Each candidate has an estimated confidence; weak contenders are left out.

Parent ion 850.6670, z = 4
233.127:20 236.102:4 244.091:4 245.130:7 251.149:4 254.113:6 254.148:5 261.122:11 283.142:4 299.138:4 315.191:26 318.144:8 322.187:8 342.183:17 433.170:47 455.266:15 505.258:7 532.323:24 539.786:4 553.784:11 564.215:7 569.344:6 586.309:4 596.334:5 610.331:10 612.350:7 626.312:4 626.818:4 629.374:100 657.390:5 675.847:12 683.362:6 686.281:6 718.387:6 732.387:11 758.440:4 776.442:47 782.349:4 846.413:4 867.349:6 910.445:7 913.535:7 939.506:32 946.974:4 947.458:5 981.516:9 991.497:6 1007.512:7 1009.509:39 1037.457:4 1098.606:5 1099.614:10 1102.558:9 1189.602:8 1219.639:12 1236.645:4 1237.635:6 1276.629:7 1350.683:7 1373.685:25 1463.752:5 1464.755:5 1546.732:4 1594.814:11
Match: KVHIMEDGVPIMLMPYGDPSSYYFPPIFR, very high
Mods: none; Molecular formula: C160H235N35O41S3; Calculated monoisotopic mass: 3398.6542 Da; Precursor error: -4.5 ppm; Cleavages seen: 16 of 28; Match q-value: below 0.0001
Identified fragments: y5 at 629.374, y6 at 776.442, int. PYGD at 433.170, b9 at 1009.509, y7 at 939.506, y5^2 at 315.191, y11 at 1373.685, y4 at 532.323, int. PY-CO at 233.127, int. PIM at 342.183, int. PIML at 455.266, b11 at 1219.639, b12^2 at 675.847, b10^2 at 553.784, b13^2 at 732.387, int. PY at 261.122, b14 at 1594.814, b11^2 at 610.331, y8 at 1102.558, a9 at 981.516, y9 at 1189.602, int. PYG at 318.144, y2 at 322.187, b9^2 at 505.258, int. IM at 245.130, y5-NH3 at 612.350, y10 at 1276.629, b8 at 910.445, b12 at 1350.683, b9-H2O at 991.497, int. PIMLMP at 683.362, int. GVP at 254.148, b13 isotope at 1464.755, b13 at 1463.752, precursor-NH3^4 at 846.413, int. PIMLM at 586.309, int. HI at 251.149

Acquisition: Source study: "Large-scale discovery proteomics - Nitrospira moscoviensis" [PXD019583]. The sample comes from Nitrospira moscoviensis. Sample conditions: run type: fraction series; strain: M-1; genome: NZ_CP011801.1; material: cells; medium: NOB mineral salts medium with nitrite; setting: membrane bioreactor, steady state; extract: soluble protein fraction, high pH reversed-phase fractionated; fraction: high pH fraction 8. Protein digestion was performed with trypsin. Acquisition instrument: Q Exactive.